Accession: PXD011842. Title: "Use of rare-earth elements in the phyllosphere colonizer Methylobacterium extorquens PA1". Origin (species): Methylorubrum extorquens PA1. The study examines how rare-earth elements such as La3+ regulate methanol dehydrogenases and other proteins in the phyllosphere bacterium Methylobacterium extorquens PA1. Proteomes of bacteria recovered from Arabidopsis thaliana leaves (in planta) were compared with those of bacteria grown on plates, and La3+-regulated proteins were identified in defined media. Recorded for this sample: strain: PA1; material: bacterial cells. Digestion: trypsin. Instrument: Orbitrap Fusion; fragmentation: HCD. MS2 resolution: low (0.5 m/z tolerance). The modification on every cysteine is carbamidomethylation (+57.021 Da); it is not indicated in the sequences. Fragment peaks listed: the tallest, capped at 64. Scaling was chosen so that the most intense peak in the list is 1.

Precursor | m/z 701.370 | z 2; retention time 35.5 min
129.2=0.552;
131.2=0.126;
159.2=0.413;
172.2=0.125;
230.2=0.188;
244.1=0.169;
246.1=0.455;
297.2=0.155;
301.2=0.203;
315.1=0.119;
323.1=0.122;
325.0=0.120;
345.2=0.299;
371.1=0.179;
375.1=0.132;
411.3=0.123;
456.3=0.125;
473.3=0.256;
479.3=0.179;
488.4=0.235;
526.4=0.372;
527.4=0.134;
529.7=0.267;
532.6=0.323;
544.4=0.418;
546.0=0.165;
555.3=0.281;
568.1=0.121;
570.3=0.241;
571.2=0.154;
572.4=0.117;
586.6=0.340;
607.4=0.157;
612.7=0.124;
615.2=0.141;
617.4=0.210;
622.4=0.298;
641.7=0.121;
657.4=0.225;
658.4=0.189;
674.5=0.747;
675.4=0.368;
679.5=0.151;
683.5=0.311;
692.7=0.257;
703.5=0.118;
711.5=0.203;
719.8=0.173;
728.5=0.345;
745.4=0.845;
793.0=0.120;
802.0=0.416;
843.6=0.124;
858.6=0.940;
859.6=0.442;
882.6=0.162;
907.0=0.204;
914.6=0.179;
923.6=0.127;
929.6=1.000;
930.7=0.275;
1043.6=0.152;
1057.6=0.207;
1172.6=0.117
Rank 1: SAADKALAGEIEAR - very strong
Elemental formula: C58H100N18O22 | Intensity explained: 58% | Bonds covered: 10 of 13 | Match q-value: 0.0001 | Neutral mass: 1400.725 Da | Order not fixed by the main ion series: S1-A2, I11-E12, A13-R14
Interpreted peaks:
929.6 y9
858.6 y8
745.4 y7
674.5 y6
246.1 y2
859.6 y8 iso1
544.4 b6
159.2 b2
526.4 b6-H2O
675.4 y6 iso1
728.5 b8
345.2 b4
622.4 y12²⁺
930.7 y9 iso1
692.7 precursor-H2O²⁺
473.3 b5
488.4 y4
657.4 b7
617.4 y5
1057.6 y10
711.5 b8-NH3
230.2 b3
914.6 b10
527.4 b6-H2O iso1
131.2 a2
456.3 b5-NH3 or y9-H2O²⁺
1172.6 y11